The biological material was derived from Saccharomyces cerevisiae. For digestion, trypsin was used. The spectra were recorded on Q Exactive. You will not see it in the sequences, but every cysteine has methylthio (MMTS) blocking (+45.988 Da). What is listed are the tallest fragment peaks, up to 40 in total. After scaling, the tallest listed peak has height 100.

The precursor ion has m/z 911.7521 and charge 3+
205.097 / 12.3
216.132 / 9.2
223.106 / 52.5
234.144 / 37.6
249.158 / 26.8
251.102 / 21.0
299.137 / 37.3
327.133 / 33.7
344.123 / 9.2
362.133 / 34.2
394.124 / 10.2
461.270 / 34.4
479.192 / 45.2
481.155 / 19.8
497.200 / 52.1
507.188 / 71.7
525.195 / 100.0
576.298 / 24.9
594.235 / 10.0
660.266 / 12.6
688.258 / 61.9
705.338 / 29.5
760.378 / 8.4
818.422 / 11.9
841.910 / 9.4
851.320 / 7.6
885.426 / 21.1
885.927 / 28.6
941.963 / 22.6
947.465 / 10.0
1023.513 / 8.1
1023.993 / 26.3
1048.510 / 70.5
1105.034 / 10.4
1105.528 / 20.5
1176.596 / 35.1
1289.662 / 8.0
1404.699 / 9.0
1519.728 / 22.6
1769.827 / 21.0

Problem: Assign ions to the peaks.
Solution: y2 +SK = 234.144, y4 +NL = 461.270, y5 +D = 576.298, y6 +E = 705.338, y7 +L = 818.422, y8 +E = 947.465, y9 +T = 1048.510, y10 +K = 1176.596, y13 +DDL = 1519.728, y13^2 = 760.378, y14^2 +Y = 841.910, y15 +S = 1769.827, y15^2 = 885.426, y16^2 +I = 941.963, y18^2 +YY = 1105.034, b3 +[-17.0265]-QYS = 362.133, b4 +Y = 525.195, b5 +Y = 688.258, b6 +Y = 851.320, y2-H2O = 216.132, b3-H2O = 344.123, b4-H2O = 507.188, a4 = 497.200, a5 = 660.266, int YS-CO = 223.106, int YS = 251.102, int YY-CO = 299.137, int YY = 327.133, int YDD = 394.124, int SYDD = 481.155, y15^2 13C = 885.927, y18^2 13C = 1105.528

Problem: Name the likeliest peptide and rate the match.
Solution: [-17.0265]-QYSYYYISYDDLKTELEDNLSK - 0.99

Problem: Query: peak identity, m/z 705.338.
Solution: The signal at m/z 705.338 is annotated y6: the last 6 residues (EDNLSK), charge 1+.

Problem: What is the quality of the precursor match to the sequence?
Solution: The calculated m/z comes out at 911.7533, for an error of -1.3 ppm.

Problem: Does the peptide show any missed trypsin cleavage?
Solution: Count: 1. Location: after K13.